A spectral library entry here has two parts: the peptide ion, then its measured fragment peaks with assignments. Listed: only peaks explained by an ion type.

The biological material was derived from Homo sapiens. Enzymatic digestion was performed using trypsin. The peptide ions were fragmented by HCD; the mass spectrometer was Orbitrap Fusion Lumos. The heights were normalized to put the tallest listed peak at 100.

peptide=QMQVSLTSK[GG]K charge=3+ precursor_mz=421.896
129.102; 34 y1-H2O
130.086; 12 y1-NH3
147.112; 26 y1
215.140; 16 int. LT
243.079; 15 b2-NH3
260.105; 36 b2
370.154; 28 b3-H2O
371.140; 35 b3-NH3
388.162; 15 b3
389.250; 20 y2
413.215; 17 int. TSK[GG]-H2O
431.225; 13 int. TSK[GG]
476.282; 80 y3
556.259; 21 b5-H2O
577.330; 100 y4
777.444; 24 y6
Assignment confidence: confident

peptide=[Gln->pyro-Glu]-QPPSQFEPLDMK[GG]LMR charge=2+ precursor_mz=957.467
175.119; 6 y1
181.096; 6 a2
209.092; 14 b2
295.140; 14 int. PSQ-H2O
306.145; 9 b3
313.151; 27 int. PSQ
419.242; 7 y3
503.226; 21 b5-H2O
521.237; 15 b5
668.305; 17 b6
792.424; 10 y5
907.454; 9 y6
1117.587; 100 y8
1228.609; 6 y9-H2O
1246.626; 33 y9
1393.700; 41 y10
Assignment confidence: confident

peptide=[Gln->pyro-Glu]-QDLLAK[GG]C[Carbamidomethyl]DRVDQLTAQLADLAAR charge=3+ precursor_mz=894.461
340.151; 17 b3
425.240; 29 a4
430.277; 32 y4
453.235; 57 b4
524.272; 20 b5
545.305; 22 y5
616.342; 74 y6
729.425; 55 y7
770.368; 15 b12++
820.951; 10 y15++
840.456; 10 y8-NH3
857.482; 62 y8
877.435; 11 b14++
888.791; 15 prec-NH3+++
904.445; 10 b15-NH3++
912.954; 10 b15++
928.521; 84 y9
949.971; 12 y17-NH3++
958.488; 66 y17++
976.967; 9 b16++
1029.569; 100 y10
1079.556; 62 y18++
1106.566; 9 y19-NH3++
1115.073; 73 y19++
1142.651; 25 y11
1270.704; 14 y12
1296.633; 12 b10
1385.734; 13 y13
1411.661; 19 b11
1652.805; 12 b13
Assignment confidence: confident

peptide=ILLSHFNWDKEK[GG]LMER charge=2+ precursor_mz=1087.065
175.118; 22 y1
199.180; 15 a2
225.098; 12 int. SH
227.175; 32 b2
548.287; 19 y4
564.352; 17 b5
683.422; 14 a6
711.417; 24 b6
790.425; 27 y5
873.924; 60 y12++
917.439; 83 y13++
919.466; 25 y6
973.981; 45 y14++
1030.523; 43 y15++
1047.559; 73 y7
1078.048; 32 prec-H2O++
1078.556; 100 prec-NH3++
1126.570; 34 b9
1162.589; 44 y8
1348.671; 41 y9
1462.706; 77 y10
1463.709; 79 y10 M+1
1609.777; 72 y11
1746.832; 28 y12
1833.891; 25 y13
Assignment confidence: confident